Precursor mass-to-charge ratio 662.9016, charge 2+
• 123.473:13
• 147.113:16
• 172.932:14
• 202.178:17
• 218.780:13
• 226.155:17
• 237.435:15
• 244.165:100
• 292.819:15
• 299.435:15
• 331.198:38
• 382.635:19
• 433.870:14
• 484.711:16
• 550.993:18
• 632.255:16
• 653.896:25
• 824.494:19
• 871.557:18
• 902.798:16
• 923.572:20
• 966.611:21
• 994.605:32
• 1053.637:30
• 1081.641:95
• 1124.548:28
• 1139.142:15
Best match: SASIRIPVVASPK [high]
Mods: none
Elemental formula: C59H105N17O17
Theoretical neutral mass: 1323.7874 Da
Error: +0.9 ppm
Share of listed intensity explained: 61%
Backbone bonds with an ion: 6 of 12
Precursor neutral mass: 1323.789 Da
Matched peaks:
y2: 244.165
b11: 1081.641
y3: 331.198
b10: 994.605
a11: 1053.637
precursor-18^2: 653.896
y9: 966.611
b9: 923.572
b8: 824.494
y2-18: 226.155
y1: 147.113

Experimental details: Enzyme: trypsin. Peptides were fragmented with HCD and the spectra were recorded on Orbitrap Fusion.